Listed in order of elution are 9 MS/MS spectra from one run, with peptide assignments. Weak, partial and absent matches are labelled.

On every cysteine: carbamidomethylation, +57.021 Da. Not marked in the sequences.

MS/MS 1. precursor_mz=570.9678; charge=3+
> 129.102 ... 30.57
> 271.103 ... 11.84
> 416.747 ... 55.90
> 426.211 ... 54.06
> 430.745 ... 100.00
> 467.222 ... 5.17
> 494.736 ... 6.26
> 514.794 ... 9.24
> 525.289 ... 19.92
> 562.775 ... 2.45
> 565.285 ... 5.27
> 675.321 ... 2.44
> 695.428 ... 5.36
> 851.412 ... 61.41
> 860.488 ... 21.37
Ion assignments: 525.289 = y4 | 851.412 = y7 | 426.211 = y7^2 | 494.736 = y8^2 | 860.488 = b9 | 430.745 = b9^2 | 565.285 = prec-NH3^3
Proposed sequence: GRGGKAPVHPNDHVNR (prob. 60%)

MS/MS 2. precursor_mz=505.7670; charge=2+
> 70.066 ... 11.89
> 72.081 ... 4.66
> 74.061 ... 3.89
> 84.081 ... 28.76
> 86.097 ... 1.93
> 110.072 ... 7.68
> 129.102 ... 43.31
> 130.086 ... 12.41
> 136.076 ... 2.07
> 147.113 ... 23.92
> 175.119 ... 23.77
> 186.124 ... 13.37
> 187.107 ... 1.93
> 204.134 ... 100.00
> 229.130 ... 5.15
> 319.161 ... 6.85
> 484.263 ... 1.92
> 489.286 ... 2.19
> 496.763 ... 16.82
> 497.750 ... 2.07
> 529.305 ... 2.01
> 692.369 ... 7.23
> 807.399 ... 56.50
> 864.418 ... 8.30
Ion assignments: 147.113 = y1 | 204.134 = y2 | 319.161 = y3 | 529.305 = b5 | 692.369 = b6 | 807.399 = b7 | 864.418 = b8 | 129.102 = y1-H2O | 130.086 = y1-NH3 | 186.124 = y2-H2O | 187.107 = y2-NH3 | 74.061 = a1 | 496.763 = prec-H2O^2 | 84.081 = imm. K-NH3 | 86.097 = imm. L/I | 136.076 = imm. Y
Proposed sequence: TRTLGYDGK (prob. 99%)

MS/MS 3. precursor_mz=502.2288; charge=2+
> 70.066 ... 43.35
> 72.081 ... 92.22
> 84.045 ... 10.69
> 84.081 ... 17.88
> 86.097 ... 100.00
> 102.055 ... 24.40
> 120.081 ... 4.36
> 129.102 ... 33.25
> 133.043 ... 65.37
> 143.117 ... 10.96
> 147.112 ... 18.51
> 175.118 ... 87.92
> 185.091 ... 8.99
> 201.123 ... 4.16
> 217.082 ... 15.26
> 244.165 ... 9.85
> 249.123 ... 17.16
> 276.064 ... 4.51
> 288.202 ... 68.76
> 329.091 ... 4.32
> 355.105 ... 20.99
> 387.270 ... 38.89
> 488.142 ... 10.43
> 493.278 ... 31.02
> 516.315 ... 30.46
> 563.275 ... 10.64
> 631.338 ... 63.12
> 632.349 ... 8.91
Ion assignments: 175.118 = y1 | 288.202 = y2 | 387.270 = y3 | 516.315 = y4 | 631.338 = y5 | 488.142 = b4 | 355.105 = b3-H2O | 84.045 = a1 | 185.091 = a2 | 276.064 = int CD | 72.081 = imm. V | 86.097 = imm. L/I | 102.055 = imm. E | 133.043 = imm. C(cam)
Proposed sequence: [Gln->pyro-Glu]-QTCDEVLR (prob. 99%)

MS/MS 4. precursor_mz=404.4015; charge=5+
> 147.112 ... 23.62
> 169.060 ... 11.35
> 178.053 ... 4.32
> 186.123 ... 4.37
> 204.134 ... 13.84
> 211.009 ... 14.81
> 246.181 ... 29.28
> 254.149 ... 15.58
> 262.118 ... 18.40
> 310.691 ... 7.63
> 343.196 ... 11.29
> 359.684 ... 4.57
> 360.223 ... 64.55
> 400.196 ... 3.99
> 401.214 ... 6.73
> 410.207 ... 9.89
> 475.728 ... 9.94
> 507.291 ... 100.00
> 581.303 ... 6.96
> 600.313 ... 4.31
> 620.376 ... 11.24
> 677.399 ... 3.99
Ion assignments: 147.112 = y1 | 581.303 = y4 | 359.684 = y5^2 | 410.207 = y6^2 | 475.728 = y7^2 | 400.196 = b3 | 600.313 = b5 | 401.214 = y3-NH3
Proposed sequence: YVHLSPEELMTHYRDK (prob. 90%)

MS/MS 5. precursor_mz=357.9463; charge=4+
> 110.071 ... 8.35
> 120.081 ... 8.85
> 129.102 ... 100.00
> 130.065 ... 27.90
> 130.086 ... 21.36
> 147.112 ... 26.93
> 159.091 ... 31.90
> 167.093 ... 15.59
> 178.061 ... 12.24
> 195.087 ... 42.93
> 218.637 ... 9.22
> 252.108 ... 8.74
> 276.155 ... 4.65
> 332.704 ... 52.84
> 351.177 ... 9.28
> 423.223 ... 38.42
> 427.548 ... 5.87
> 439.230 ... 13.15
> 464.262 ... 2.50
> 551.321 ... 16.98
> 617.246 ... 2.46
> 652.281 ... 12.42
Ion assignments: 147.112 = y1 | 276.155 = y2 | 423.223 = y3 | 551.321 = y4 | 332.704 = y5^2 | 439.230 = y11^3 | 464.262 = b5 | 129.102 = y1-H2O | 130.086 = y1-NH3 | 167.093 = int GH-CO | 195.087 = int GH | 252.108 = int GHG | 351.177 = int GHGV | 110.071 = imm. H | 120.081 = imm. F | 159.091 = imm. W
Proposed sequence: LGHGVWDLKFEK (prob. 99%)

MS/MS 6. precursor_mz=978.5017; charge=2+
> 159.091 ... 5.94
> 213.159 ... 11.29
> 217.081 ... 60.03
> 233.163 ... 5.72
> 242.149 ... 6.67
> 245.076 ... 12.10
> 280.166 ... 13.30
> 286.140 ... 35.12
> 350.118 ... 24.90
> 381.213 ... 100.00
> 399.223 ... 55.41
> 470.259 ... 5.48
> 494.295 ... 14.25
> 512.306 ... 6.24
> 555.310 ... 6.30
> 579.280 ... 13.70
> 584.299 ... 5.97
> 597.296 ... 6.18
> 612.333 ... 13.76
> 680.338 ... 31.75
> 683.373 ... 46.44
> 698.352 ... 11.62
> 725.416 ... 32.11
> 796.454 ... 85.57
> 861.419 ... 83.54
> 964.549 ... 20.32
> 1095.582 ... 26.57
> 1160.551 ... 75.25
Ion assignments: 350.118 = y3 | 861.419 = y8 | 1160.551 = y11 | 213.159 = b2 | 725.416 = b7 | 796.454 = b8 | 964.549 = b10 | 1095.582 = b11 | 245.076 = y2-H2O | 217.081 = int SE | 242.149 = int LQ | 399.223 = int PSIT | 470.259 = int VLQE | 512.306 = int PSITI
Proposed sequence: IVLQEAAAPAMPSITISED (prob. 90%)

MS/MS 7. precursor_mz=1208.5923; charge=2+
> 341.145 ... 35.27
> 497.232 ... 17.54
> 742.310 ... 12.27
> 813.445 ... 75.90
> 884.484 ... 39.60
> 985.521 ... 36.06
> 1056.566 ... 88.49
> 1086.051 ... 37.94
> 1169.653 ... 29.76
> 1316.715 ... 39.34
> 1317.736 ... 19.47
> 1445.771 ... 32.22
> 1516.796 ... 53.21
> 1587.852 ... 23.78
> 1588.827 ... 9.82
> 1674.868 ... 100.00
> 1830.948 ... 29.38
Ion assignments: 813.445 = y7 | 884.484 = y8 | 985.521 = y9 | 1056.566 = y10 | 1169.653 = y11 | 1316.715 = y12 | 1445.771 = y13 | 1516.796 = y14 | 1587.852 = y15 | 1674.868 = y16 | 1830.948 = y18 | 1086.051 = y21^2 | 742.310 = b7 | 341.145 = int PDQ | 497.232 = int PDQGV
Proposed sequence: MNPDQGVSAAEFIATAPVEEIAR (prob. 99%)

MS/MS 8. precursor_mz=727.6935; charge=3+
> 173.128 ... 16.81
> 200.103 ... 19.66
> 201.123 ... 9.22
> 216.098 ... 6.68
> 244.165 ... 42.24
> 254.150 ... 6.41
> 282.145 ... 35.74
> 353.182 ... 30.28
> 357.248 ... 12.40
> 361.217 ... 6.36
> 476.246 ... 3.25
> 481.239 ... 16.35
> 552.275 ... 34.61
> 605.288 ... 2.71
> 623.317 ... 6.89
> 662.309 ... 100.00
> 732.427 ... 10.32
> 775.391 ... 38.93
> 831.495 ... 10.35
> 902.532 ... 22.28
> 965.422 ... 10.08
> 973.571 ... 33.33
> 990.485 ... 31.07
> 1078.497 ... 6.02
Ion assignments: 361.217 = y3 | 476.246 = y4 | 605.288 = y5 | 662.309 = y6 | 775.391 = y7 | 990.485 = y9 | 201.123 = b2 | 965.422 = b8 | 1078.497 = b9 | 173.128 = a2 | 216.098 = int SQ
Proposed sequence: SLEQNYTEILSQIGEDVSR (prob. 50%) or SLEQNYTEILSQLGEDVSR (prob. 50%)
I/L variants: identical fragment masses.

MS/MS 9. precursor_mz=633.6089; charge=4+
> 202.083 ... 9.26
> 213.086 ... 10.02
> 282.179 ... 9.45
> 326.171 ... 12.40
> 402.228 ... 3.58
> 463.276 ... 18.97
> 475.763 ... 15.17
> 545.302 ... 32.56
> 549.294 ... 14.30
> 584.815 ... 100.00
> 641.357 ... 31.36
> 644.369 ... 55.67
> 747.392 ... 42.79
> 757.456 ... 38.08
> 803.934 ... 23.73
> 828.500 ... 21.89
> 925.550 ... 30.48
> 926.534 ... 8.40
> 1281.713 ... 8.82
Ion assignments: 545.302 = y4 | 644.369 = y5 | 757.456 = y6 | 828.500 = y7 | 925.550 = y8 | 463.276 = y8^2 | 402.228 = b7^2 | 475.763 = b8^2 | 549.294 = b9^2 | 584.815 = b10^2 | 1281.713 = b11 | 641.357 = b11^2 | 747.392 = b13^2 | 803.934 = b14^2 | 213.086 = int PD | 282.179 = int PAI | 326.171 = int LPD
Proposed sequence: LRPAIDHFFALPDLPAIVEQLR (prob. 99%)

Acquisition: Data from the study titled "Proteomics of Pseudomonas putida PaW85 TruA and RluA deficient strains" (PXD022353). This sample is of Pseudomonas putida KT2440 origin. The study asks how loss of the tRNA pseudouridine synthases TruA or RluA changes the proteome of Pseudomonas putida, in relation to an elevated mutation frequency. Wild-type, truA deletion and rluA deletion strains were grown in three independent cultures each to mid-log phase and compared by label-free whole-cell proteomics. Sample conditions: strain: PaW85 (KT2440 isogenic); material: whole cells; genotype: rluA deletion; medium: M9 glucose + casamino acids; time: mid-log phase. Proteolysis was carried out with trypsin. MS used: LTQ Orbitrap XL.